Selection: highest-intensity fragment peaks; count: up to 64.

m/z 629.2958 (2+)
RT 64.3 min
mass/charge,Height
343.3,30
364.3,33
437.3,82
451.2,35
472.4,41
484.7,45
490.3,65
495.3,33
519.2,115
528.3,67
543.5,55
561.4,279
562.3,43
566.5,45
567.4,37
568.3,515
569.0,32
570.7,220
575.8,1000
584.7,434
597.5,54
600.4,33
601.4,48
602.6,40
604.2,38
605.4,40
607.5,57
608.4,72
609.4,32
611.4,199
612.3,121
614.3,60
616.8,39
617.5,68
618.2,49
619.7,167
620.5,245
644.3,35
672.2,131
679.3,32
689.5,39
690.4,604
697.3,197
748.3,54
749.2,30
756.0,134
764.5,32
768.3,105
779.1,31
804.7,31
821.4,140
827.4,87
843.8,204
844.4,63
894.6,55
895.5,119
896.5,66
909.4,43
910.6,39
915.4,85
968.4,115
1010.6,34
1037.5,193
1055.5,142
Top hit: IQTFAEMM(ox)SLA, very high, 99%
Mods: oxidation on M8
Calculated monoisotopic mass: 1256.5781 Da
Explained intensity: 39%
Backbone bonds with an ion: 7 of 10
Taxon: Clostridioides difficile
Observed mass: 1256.577 Da
Identified fragments: 690.4 = b6, 568.3 = y5, 561.4 = b5, 620.5 = prec-H2O^2, 697.3 = y6, 1037.5 = b9-H2O, 1055.5 = b9, 821.4 = b7, 968.4 = b8, 768.3 = y7, 915.4 = y8, 437.3 = y4, 490.3 = b4, 562.3 = b5 isotope, 472.4 = b4-H2O, 679.3 = y6-H2O, 343.3 = b3

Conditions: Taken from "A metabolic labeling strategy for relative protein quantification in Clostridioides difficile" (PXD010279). The sample originates from Clostridioides difficile 630. Sample details: strain: 630Δerm; material: cells; extract: cytosolic protein fraction; medium: brain heart infusion (BHI) complex medium; time: late exponential phase; internal standard: 15N-labelled cells grown on 15N-CDCM. Enzyme: trypsin. Precursors were fragmented using CID; instrument: LTQ Orbitrap Velos. Fragment masses are of low resolution, good to about 0.5 m/z.